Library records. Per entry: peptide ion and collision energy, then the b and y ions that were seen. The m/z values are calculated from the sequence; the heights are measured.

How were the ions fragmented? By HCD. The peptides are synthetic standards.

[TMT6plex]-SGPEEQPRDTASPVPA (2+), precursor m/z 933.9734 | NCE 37
187.108:999 y2
286.176:30 y3
317.202:230 b1
374.224:140 b2
471.276:20 b3
555.791:50 b8++
600.319:150 b4
613.304:190 b9++
663.828:60 b10++
699.347:70 b11++
729.362:250 b5
742.863:280 b12++
791.389:320 b13++
840.923:430 b14++
857.420:300 b6
889.450:20 b15++
1010.527:90 y10
1138.585:50 y11
1267.628:70 y12
1397.686:30 b11
1484.718:70 b12
1493.723:50 y14
1550.745:70 y15
1680.839:40 b14

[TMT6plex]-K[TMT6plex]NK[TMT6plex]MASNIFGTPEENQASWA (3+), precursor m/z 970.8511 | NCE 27
276.134:970 y2
363.166:285 y3
434.203:143 y4
562.262:114 y5
587.428:143 b1
630.907:143 b5++
731.444:342 b7++
787.986:970 b8++
861.521:999 b9++
890.031:628 b10++
1031.443:371 y9
1053.603:428 b13++
1118.124:542 b14++
1175.146:314 b15++
1239.175:514 b16++
1274.693:599 b17++
1318.209:428 b18++

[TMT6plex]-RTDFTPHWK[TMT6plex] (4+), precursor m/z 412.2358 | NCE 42
193.639:20 b1++
244.163:20 b2++
301.677:999 b3++
350.211:40 y3++
375.211:170 b4++
376.276:460 y1
386.271:20 b1
425.735:160 b5++
474.261:20 b6++
487.319:20 b2
562.355:220 y2
602.346:70 b3
699.414:20 y3
749.414:20 b4
850.462:20 b5

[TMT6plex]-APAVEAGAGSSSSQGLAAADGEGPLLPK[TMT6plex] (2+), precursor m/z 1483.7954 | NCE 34
301.207:190 b1
376.276:60 y1
469.297:60 b3
473.328:999 y2
568.366:90 b4
586.413:140 y3
697.408:150 b5
768.445:110 b6
796.549:80 y5
825.467:70 b7
853.571:140 y6
896.504:80 b8
953.525:50 b9
982.613:20 y7
1039.635:240 y8
1127.589:40 b11
1154.662:60 y9
1214.621:40 b12
1225.699:60 y10
1296.736:50 y11
1301.653:30 b13
1333.695:40 y27++
1367.773:40 y12
1429.712:40 b14
1599.818:30 b16
1670.855:40 b17
1927.956:40 b20

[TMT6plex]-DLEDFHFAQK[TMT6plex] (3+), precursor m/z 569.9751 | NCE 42
345.197:150 b1
376.276:260 y1
458.281:90 b2
493.743:70 b6++
504.334:190 y2
575.371:370 y3
587.324:120 b3
702.351:999 b4
722.440:250 y4
849.419:280 b5
859.499:10 y5

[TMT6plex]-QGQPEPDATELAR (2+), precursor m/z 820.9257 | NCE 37
175.119:428 y1
246.156:63 y2
358.229:507 b1
359.240:301 y3
415.250:365 b2
488.283:32 y4
543.309:999 b3
589.330:48 y5
640.362:32 b4
660.367:936 y6
769.404:523 b5
775.394:32 y7
872.447:476 y8
981.484:222 b7
1001.490:32 y9
1052.521:48 b8
1098.543:507 y10
1153.569:32 b9
1226.601:16 y11
1282.611:79 b10
1283.623:270 y12
1395.695:48 b11

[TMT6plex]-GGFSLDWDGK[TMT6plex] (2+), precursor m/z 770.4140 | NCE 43
287.192:240 b1
344.213:340 b2
376.276:160 y1
433.297:999 y2
491.282:280 b3
548.324:140 y3
578.314:310 b4
691.398:80 b5
734.403:180 y4
806.425:450 b6
849.430:50 y5
962.514:20 y6
992.504:20 b7
1049.547:20 y7
1107.531:80 b8

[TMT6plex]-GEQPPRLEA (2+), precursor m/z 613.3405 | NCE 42
219.098:10 y2
287.192:110 b1
332.182:20 y3
416.234:490 b2
447.753:230 b6++
488.283:30 y4
504.295:20 b7++
544.293:999 b3
568.817:80 b8++
585.336:60 y5
641.346:50 b4
682.388:250 y6
738.398:30 b5
810.447:120 y7
939.489:20 y8

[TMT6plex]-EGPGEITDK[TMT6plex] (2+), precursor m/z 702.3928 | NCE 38
359.213:609 b1
376.276:999 y1
416.234:300 b2
491.303:130 y2
494.779:10 y7++
513.287:20 b3
570.308:50 b4
592.350:220 y3
699.351:270 b5
705.434:150 y4
812.435:90 b6
834.477:30 y5
891.498:40 y6
913.483:30 b7
988.551:80 y7
1028.510:170 b8
1045.573:170 y8

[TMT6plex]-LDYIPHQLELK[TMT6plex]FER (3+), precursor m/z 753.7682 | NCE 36
175.119:342 y1
304.162:26 y2
343.254:184 b1
451.230:26 y3
458.281:394 b2
461.290:105 y5++
484.774:105 b6++
548.803:131 b7++
582.353:26 y7++
621.345:447 b3
646.382:79 y8++
669.866:53 b9++
714.912:79 y9++
726.408:26 b10++
734.429:999 b4
763.438:631 y10++
808.488:53 y4
819.980:53 y11++
831.481:26 b5
901.512:131 y12++
905.037:26 b11++
959.025:79 y13++
968.540:79 b6
1043.093:158 b13++
1050.615:184 y6
1096.599:26 b7
1163.699:237 y7
1291.757:131 y8
1338.725:26 b9
1428.816:53 y9
1525.869:184 y10

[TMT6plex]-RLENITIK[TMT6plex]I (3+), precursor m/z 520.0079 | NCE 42
132.102:100 y1
193.639:130 b1++
314.703:330 b3++
371.724:490 b4++
428.266:150 b5++
478.790:350 b6++
489.360:999 y2
535.332:110 b7++
602.444:390 y3
628.398:120 b3
703.492:559 y4
742.441:230 b4
956.573:190 b6
1069.657:100 b7

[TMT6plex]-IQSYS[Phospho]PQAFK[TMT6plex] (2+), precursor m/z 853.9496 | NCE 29
343.254:320 b1
376.276:450 y1
471.313:320 b2
523.344:240 y2
558.345:210 b3
594.381:180 y3
721.408:170 b4
722.440:50 y4
819.493:999 y5
1331.623:50 b9

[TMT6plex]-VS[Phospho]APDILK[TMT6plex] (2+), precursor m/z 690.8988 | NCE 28
329.239:619 b1
376.276:509 y1
489.360:260 y2
496.237:420 b2
567.274:410 b3
602.444:759 y3
717.471:50 y4
779.354:310 b5
814.524:999 y5
885.561:699 y6
892.438:60 b6
1005.522:90 b7
1052.559:80 y7